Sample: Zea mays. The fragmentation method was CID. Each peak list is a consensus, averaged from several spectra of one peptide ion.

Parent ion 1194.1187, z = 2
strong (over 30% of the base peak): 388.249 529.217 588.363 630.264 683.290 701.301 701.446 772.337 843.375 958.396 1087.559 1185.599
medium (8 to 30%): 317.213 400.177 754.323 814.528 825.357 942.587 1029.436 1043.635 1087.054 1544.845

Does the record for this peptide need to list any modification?
None to report.

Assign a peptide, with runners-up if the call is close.
DVGQETAAADATDVTQILSLAVAK (99%)

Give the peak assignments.
317.213 → y3+
388.249 → y4+
400.177 → b4+
529.217 → b5+
588.363 → y6+
630.264 → b6+
683.290 → b7-H2O+
701.301 → b7+
701.446 → y7+
754.323 → b8-H2O+
772.337 → b8+
814.528 → y8+
825.357 → b9-H2O+
843.375 → b9+
942.587 → y9+
958.396 → b10+
1029.436 → b11+
1043.635 → y10+
1087.054 → y22++
1087.559 → y22++ isotope
1185.599 → precursor-NH3++
1544.845 → y15+

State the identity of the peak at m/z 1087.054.
m/z 1087.054, ion y22++, the last 22 residues (GQETAAADATDVTQILSLAVAK), charge 2+.

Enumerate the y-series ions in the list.
y3, y4, y6, y7, y8, y9, y10, y15 and y22.

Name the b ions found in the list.
b4, b5, b6, b7, b8, b9, b10 and b11.